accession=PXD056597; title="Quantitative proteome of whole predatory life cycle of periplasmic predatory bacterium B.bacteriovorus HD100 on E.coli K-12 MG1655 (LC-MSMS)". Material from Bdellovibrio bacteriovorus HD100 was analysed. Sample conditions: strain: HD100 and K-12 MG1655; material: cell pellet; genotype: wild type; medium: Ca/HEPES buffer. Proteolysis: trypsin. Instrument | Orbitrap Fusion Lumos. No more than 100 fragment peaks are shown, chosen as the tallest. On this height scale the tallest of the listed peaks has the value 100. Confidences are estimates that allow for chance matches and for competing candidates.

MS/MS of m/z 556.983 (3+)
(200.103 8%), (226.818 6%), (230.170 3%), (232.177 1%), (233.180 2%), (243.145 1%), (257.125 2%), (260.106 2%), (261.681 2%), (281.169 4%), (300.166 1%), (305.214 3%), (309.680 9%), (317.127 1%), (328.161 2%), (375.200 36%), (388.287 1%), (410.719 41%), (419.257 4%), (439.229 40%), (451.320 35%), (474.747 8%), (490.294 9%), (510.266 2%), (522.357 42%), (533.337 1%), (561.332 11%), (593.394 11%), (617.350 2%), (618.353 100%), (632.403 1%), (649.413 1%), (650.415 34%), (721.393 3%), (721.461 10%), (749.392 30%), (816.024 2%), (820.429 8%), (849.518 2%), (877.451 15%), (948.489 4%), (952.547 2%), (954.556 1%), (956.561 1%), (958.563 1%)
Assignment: (+304.21)-NAAGMAGAAGAAK(+304.21) (prob. 99%)
Mods: a TMTpro tag on the N-terminus and a TMTpro tag on K13
Chemical formula: C58[13C]14H123N17[15N]4O21S
Intensity explained: 65%
Bond coverage: 12 of 12
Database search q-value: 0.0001
Protein: Uncharacterized protein (Bd0527, Q6MQE4)
Protein positions: 335-347
Order not fixed by the main ion series: none
Assigned peaks: y_1 (451.320); y_2 (522.357); y_2^2 (261.681); y_3 (593.394); y_4 (650.415); y_7 (849.518); b_1 (419.257); b_2 (490.294); b_3 (561.332); b_4 (618.353); b_5 (749.392); b_6 (820.429); b_7 (877.451); b_8 (948.489); y_4-H2O (632.403); a_3 (533.337); a_5 (721.393); internal AAG (200.103); internal GAAG (257.125); internal AGM (260.106); internal GMAG (317.127); intact tag (305.214)